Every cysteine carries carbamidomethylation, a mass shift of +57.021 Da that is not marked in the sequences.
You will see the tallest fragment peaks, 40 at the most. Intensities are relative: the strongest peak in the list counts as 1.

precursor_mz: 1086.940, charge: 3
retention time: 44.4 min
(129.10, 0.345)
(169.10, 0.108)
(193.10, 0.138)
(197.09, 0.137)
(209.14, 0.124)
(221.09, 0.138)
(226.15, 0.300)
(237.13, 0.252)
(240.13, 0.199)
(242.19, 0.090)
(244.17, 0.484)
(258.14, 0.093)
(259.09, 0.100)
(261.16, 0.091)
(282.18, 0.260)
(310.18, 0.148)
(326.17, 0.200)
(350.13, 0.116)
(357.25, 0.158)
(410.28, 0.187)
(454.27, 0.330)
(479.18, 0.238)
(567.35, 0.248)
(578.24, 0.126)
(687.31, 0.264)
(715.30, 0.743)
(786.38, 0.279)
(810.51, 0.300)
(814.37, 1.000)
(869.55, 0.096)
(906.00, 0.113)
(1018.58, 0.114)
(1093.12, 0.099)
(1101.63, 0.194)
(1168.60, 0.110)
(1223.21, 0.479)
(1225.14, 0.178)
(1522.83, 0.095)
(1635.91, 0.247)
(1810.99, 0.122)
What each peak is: {"y2": 244.17, "y3": 357.25, "y7": 810.51, "y16": 1810.99, "y16++": 906.00, "y18++": 1018.58, "y22++": 1223.21, "b2": 221.09, "b3": 350.13, "b4": 479.18, "b5": 578.24, "b6": 715.30, "b7": 814.37, "b21++": 1168.60, "b22++": 1225.14, "y1-H2O": 129.10, "y2-H2O": 226.15, "a2": 193.10, "a6": 687.31, "a7": 786.38, "int. PA": 169.10, "int. VH-CO": 209.14, "int. VH": 237.13, "int. EK-H2O": 240.13, "int. LK": 242.19, "int. EK": 258.14, "int. EE": 259.09, "int. PAL": 282.18, "int. PVE": 326.17, "int. PALK": 410.28, "int. PVEK": 454.27, "int. PVEKL": 567.35}
Putative IDs:
1. GYEEVHVPALKPKPFGSEEQLLPVEKLPK, 0.90
Theoretical neutral mass: 3257.7700 Da
Bond coverage: 12 of 28
Protein match: U5 small nuclear ribonucleoprotein 200 kDa helicase (SNRNP200, O75643)
Position in protein: 441-469
Taxon: Homo sapiens

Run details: Sample: Homo sapiens. Recorded for this sample: clinical group: histologically normal; time: fetal; material: heart; extract: basic reversed-phase peptide fractionation; method: basic reversed-phase fractionation, LTQ Orbitrap Elite; fraction: 14. The sample was digested using trypsin. The fragmentation method was HCD.